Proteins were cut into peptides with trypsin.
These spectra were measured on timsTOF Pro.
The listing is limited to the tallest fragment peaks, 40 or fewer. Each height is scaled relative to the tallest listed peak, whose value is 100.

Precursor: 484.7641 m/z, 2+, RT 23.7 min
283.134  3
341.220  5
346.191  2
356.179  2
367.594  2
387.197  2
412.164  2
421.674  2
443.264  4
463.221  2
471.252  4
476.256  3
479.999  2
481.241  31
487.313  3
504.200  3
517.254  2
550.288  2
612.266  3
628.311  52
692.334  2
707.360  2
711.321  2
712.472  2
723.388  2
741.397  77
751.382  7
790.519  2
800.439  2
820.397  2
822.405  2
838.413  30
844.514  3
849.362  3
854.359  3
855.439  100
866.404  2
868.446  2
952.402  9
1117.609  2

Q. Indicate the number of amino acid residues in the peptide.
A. It contains 8 residues.

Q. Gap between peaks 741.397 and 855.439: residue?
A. Difference 114.042, in line with asparagine (N) (residue mass 114.043).

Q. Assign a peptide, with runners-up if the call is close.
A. INLFYGNK
Confidence in the match: 99%
Runners-up: none in contention

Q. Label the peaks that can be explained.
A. y7 (855.439) | y6 (741.397) | y5 (628.311) | y4 (481.241) | y7-NH3 (838.413) | b3 (341.220) | p-NH3++ (476.256)

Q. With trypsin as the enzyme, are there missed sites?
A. No missed cleavages.